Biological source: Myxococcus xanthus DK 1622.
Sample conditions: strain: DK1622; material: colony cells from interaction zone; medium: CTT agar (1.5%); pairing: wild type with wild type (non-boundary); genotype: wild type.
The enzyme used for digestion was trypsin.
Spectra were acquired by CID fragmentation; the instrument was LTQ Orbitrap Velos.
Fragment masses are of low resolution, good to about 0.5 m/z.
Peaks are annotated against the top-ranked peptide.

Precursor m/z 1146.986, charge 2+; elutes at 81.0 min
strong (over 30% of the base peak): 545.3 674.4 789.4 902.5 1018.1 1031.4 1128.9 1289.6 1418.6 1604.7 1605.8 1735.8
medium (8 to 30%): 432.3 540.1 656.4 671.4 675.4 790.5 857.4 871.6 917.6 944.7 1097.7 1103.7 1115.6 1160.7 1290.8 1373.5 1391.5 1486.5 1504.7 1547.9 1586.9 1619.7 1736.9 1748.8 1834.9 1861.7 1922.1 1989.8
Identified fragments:
y3 +QER: 432.3
y4 +L: 545.3
y5 +E: 674.4
y6 +D: 789.4
y7 +L: 902.5
y8 +E: 1031.4
y9 +E: 1160.7
y10 +E: 1289.6
y11 +E: 1418.6
y12 +E: 1547.9
y13 +G: 1604.7
y14 +M: 1735.8
y16 +GE: 1922.1
y17++ +L: 1018.1
b12: 1391.5
b13 +L: 1504.7
b14 +D: 1619.7
b15 +E: 1748.8
b16 +L: 1861.7
b17 +Q: 1989.8
y5-H2O: 656.4
b5-H2O: 540.1
b6-H2O: 671.4
b8-H2O: 857.4
b10-H2O: 1115.6
b12-H2O: 1373.5
b13-H2O: 1486.5
y5 13C: 675.4
y6 13C: 790.5
y10 13C: 1290.8
y13 13C: 1605.8
y14 13C: 1736.9
Best candidate: EELGEMGEEEEELDELQER
Chance of being right: 0.99
Alternative assignments: nothing close
Modifications: none
Molecular formula: C92H145N23O43S
Bonds covered: 15 of 18
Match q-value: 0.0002
Order not fixed by the main ion series: G4-E5, E18-R19